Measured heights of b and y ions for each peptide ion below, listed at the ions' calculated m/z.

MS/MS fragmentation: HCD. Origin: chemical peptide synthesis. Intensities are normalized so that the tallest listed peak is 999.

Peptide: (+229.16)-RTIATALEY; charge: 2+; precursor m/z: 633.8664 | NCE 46
182.081 799 y_1
336.224 260 b_4^2
386.748 999 b_5^2
422.266 569 b_6^2
478.808 80 b_7^2
487.319 180 b_2
543.329 50 b_8^2
600.403 190 b_3
671.440 310 b_4
772.488 869 b_5
843.525 769 b_6
956.609 90 b_7

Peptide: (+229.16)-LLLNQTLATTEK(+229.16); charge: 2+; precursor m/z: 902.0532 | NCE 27
343.254 859 b_1
376.276 809 y_1
456.338 979 b_2
505.318 300 y_2
569.422 999 b_3
606.366 340 y_3
683.465 500 b_4
707.414 559 y_4
730.930 80 y_11^2
778.451 689 y_5
811.524 480 b_5
891.535 440 y_6
912.572 460 b_6
992.583 490 y_7
1025.656 440 b_7
1096.693 300 b_8
1120.641 230 y_8
1234.684 500 y_9
1347.768 340 y_10
1427.831 160 b_11
1460.852 320 y_11

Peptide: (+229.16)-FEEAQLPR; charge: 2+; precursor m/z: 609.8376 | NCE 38
175.119 230 y_1
272.172 360 y_2
377.239 180 b_1
385.256 90 y_3
506.281 260 b_2
513.314 60 y_4
584.352 400 y_5
635.324 529 b_3
706.361 470 b_4
713.394 270 y_6
834.419 999 b_5
842.437 270 y_7
947.504 320 b_6

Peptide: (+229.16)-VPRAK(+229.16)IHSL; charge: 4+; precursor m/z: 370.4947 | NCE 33
110.071 739 imm. H
132.102 240 y_1
219.134 250 y_2
291.700 80 b_3^2
327.218 10 b_4^2
329.239 250 b_1
337.567 300 b_5^3
351.896 10 y_7^3
356.193 30 y_3
375.262 969 b_6^3
420.948 999 b_7^3
449.959 240 b_8^3
505.847 30 b_5^2
562.389 160 b_6^2
575.867 70 y_8^2
582.393 20 b_3

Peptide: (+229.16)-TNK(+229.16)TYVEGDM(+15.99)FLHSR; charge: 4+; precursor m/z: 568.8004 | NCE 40
175.119 360 y_1
200.109 140 y_3^2
256.651 60 y_4^2
262.151 290 y_2
330.185 20 y_5^2
331.218 60 b_1
399.210 599 y_3
401.763 210 b_3^2
403.703 20 y_6^2
445.261 50 b_2
452.287 509 b_4^2
512.294 430 y_4
533.818 779 b_5^2
583.353 360 b_6^2
647.874 250 b_7^2
659.362 300 y_5
676.385 150 b_8^2
733.898 999 b_9^2
807.416 70 b_10^2
880.950 20 b_11^2
914.467 110 y_13^2
978.446 20 y_8
1066.630 20 b_5

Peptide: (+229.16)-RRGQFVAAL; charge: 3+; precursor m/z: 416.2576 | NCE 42
132.102 999 y_1
203.139 203 y_2
271.690 78 b_2^2
300.201 109 b_3^2
364.230 515 b_4^2
386.271 31 b_1
437.764 968 b_5^2
487.298 749 b_6^2
522.817 281 b_7^2
727.452 31 b_4
874.521 62 b_5
973.589 47 b_6

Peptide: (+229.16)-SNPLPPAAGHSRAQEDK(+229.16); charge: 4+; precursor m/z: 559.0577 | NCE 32
317.202 30 b_1
376.276 110 y_1
431.245 999 b_2
466.914 10 y_11^3
491.303 20 y_2
499.265 120 y_12^3
528.298 90 b_3
531.616 200 y_13^3
531.791 20 y_7^2
600.320 20 y_8^2
620.345 10 y_3
628.831 60 y_9^2
629.841 10 b_11^2
641.382 240 b_4
664.349 100 y_10^2
699.868 120 y_11^2
748.404 440 y_4
796.921 539 y_13^2
819.441 20 y_5

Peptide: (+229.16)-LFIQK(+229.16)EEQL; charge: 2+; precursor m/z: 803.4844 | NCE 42
132.102 10 y_1
343.254 999 b_1
490.323 909 b_2
544.865 80 b_5^2
603.407 350 b_3
609.387 130 b_6^2
673.908 140 b_7^2
731.465 250 b_4
737.937 40 b_8^2
875.504 190 y_5
1003.562 90 y_6
1116.646 60 y_7
1217.766 10 b_6
1263.715 90 y_8

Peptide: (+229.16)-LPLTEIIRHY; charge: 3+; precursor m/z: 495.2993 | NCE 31
182.081 90 y_1
294.666 40 y_4^2
319.140 110 y_2
343.254 999 b_1
351.208 120 y_5^2
415.730 60 y_6^2
440.307 100 b_2
466.253 110 y_7^2
475.241 210 y_3
553.391 799 b_3
571.322 50 y_9^2
583.379 290 b_8^2
588.325 749 y_4
651.908 200 b_9^2
654.439 280 b_4
701.409 639 y_5
783.481 470 b_5
830.452 539 y_6
896.565 60 b_6
931.500 350 y_7
1009.649 20 b_7
1044.584 20 y_8

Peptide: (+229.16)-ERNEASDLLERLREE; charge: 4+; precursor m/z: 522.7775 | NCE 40
148.060 40 y_1
258.161 50 b_2^2
315.182 30 b_3^2
351.698 60 y_5^2
359.213 30 b_1
379.703 60 b_4^2
415.222 20 b_5^2
433.204 20 y_3
472.762 30 y_7^2
514.941 40 b_11^3
516.251 999 b_7^2
529.304 360 y_8^2
546.288 70 y_4
552.635 20 b_12^3
572.793 200 b_8^2
586.817 40 y_9^2
629.335 50 b_9^2
630.333 190 y_10^2
665.852 130 y_11^2
693.857 30 b_10^2
730.373 30 y_12^2
787.394 20 y_13^2
1031.495 20 b_7

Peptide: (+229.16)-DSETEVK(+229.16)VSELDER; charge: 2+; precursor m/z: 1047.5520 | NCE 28
175.119 140 y_1
304.162 999 y_2
345.197 110 b_1
419.188 30 y_3
432.229 20 b_2
532.273 80 y_4
561.272 60 b_3
652.375 20 y_9^2
661.315 20 y_5
662.319 30 b_4
748.347 70 y_6
767.420 40 y_11^2
791.362 70 b_5
847.416 40 y_7
875.457 470 y_13^2
890.430 40 b_6
895.975 50 b_12^2
960.496 50 b_13^2
1204.673 30 y_8
1247.688 30 b_7
1303.742 20 y_9
1562.831 20 b_10

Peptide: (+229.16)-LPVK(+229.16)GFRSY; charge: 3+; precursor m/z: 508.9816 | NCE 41
182.081 140 y_1
269.113 90 y_2
343.254 819 b_1
425.214 40 y_3
440.307 40 b_2
448.820 260 b_4^2
477.331 340 b_5^2
493.785 60 y_6^2
539.375 80 b_3
543.319 40 y_7^2
550.865 160 b_6^2
572.283 20 y_4
591.845 999 y_8^2
629.304 150 y_5
986.562 30 y_6
1085.630 20 y_7
1182.683 120 y_8

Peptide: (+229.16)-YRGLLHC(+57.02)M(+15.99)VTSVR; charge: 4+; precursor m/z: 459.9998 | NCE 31
175.119 220 y_1
231.637 20 y_4^2
274.187 40 y_2
275.171 30 b_2^2
303.682 10 b_3^2
323.866 130 b_6^3
360.224 40 b_4^2
361.219 270 y_3
377.209 330 b_7^3
393.234 10 b_1
416.766 260 b_5^2
426.221 250 b_8^3
434.704 120 y_7^2
462.267 819 y_4
485.295 999 b_6^2
492.927 20 b_10^3
503.234 10 y_8^2
549.335 20 b_2
561.336 519 y_5
565.311 230 b_7^2
638.828 110 b_8^2
688.362 20 b_9^2
708.371 70 y_6
832.524 100 b_5
868.402 30 y_7
969.583 10 b_6